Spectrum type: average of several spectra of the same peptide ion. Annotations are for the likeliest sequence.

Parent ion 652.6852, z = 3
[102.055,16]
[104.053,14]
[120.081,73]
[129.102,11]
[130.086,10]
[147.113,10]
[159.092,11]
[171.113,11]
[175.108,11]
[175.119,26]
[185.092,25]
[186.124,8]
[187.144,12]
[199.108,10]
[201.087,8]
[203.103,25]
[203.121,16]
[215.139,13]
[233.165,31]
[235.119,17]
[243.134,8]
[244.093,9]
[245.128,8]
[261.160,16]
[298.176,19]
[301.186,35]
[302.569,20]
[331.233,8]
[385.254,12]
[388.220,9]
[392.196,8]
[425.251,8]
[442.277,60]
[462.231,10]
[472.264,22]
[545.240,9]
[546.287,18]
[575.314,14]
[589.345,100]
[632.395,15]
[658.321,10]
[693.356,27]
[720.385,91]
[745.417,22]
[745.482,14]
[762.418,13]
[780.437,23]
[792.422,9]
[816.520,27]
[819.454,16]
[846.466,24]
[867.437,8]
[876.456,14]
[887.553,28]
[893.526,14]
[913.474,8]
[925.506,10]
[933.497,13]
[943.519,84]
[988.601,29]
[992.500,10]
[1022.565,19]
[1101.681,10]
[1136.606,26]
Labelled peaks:
Imm-E 102.055
Imm-M 104.053
Imm-F 120.081
y1 175.119
a2 233.165
b2 261.160
y3 385.254
y4-NH3 425.251
y4 442.277
y5 589.345
y6 720.385
b7 780.437
y7 819.454
b8 893.526
y16-NH3++ 913.474
b9 1022.565
Sequence: LFPHLTALEN(+0.98)VMFGPLR
How sure: confident, 99%
Modified residues: deamidation on N10 | Molecular formula: C92H142N22O23S | Bonds covered: 10 of 16 | Stretches of unproven order: L1-F2, P3-A7, P15-L16

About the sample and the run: In terms of species, the sample is from Escherichia coli. Which fragmentation method? HCD.